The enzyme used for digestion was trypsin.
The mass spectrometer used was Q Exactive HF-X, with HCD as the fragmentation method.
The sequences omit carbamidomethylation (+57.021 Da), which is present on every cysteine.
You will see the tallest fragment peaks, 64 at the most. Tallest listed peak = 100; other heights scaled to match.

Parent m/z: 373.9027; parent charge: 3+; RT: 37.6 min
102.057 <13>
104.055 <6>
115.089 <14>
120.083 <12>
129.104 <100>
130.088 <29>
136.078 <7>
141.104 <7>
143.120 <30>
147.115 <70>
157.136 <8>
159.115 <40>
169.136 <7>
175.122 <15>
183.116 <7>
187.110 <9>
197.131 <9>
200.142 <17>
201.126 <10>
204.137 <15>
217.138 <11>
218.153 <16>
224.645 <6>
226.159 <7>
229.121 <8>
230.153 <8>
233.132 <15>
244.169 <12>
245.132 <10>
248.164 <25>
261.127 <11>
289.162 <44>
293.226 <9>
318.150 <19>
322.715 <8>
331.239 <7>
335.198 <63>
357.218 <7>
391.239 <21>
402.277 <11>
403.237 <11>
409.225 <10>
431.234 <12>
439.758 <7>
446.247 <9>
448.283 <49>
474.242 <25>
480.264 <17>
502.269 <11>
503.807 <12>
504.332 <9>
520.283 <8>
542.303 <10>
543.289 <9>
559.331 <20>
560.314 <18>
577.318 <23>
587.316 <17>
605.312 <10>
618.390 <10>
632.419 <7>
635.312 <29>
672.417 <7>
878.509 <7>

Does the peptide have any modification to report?
None to report.

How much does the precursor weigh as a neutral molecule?
With 1.00728 as the proton mass, (m/z − 1.00728) × 3 = 1118.686 Da.

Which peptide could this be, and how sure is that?
* IKPYGIISTK | 99%

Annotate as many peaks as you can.
129.104 is y1-H2O | 147.115 is y1 | 335.198 is y3 | 448.283 is y4 | 130.088 is y1-NH3 | 248.164 is y2 | 559.331 is b5 | 318.150 is internal PYG | 431.234 is internal PYGI | 503.807 is y9++ | 542.303 is b5-NH3 | 618.390 is y6 | 446.247 is internal KPYG | 230.153 is y2-H2O | 136.078 is imm Y | 672.417 is b6 | 878.509 is y8 | 439.758 is y8++ | 224.645 is y4++

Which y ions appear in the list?
y1, y2, y3, y4, y6, y8 and y9.

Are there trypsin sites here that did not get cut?
None present.

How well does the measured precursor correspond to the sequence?
m/z (calc) = 373.8973; error = +14.6 ppm.